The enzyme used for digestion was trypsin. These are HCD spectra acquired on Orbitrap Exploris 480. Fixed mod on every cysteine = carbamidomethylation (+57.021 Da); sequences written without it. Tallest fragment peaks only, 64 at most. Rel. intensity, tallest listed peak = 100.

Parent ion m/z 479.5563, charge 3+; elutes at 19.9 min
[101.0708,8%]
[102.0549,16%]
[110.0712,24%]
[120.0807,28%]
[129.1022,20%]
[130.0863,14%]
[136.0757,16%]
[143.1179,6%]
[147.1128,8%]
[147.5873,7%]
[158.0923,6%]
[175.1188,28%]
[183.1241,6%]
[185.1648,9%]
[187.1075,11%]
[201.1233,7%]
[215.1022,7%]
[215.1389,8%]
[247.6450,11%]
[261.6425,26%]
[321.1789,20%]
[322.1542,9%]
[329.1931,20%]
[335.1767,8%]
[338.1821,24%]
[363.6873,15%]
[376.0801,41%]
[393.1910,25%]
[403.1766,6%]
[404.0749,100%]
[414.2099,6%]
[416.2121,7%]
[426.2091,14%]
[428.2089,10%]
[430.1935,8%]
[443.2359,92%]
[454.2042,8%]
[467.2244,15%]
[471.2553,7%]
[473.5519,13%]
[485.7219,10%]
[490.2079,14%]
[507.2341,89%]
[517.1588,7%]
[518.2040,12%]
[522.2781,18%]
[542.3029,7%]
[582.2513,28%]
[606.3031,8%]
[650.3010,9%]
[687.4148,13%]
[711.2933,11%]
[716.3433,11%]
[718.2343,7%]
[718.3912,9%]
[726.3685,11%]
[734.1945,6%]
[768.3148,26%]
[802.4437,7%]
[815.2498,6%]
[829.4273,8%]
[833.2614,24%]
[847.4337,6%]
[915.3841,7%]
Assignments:
102.0549: imm(E)
110.0712: imm(H)
120.0807: imm(F)
136.0757: imm(Y)
147.5873: b2 2+
158.0923: y1-NH3
175.1188: y1
261.6425: b4 2+
335.1767: b5 2+
338.1821: y2
363.6873: b6 2+
428.2089: b7 2+
467.2244: y3
473.5519: prec-H2O 3+
485.7219: b8 2+
522.2781: b4
582.2513: y4
650.3010: y10 2+
711.2933: y5
726.3685: b6
768.3148: y6
915.3841: y7
Suggested sequence: HRVEFGEDEYR - confident, 99%
Modifications: none
Error: -0.7 ppm
Intensity explained: 33%
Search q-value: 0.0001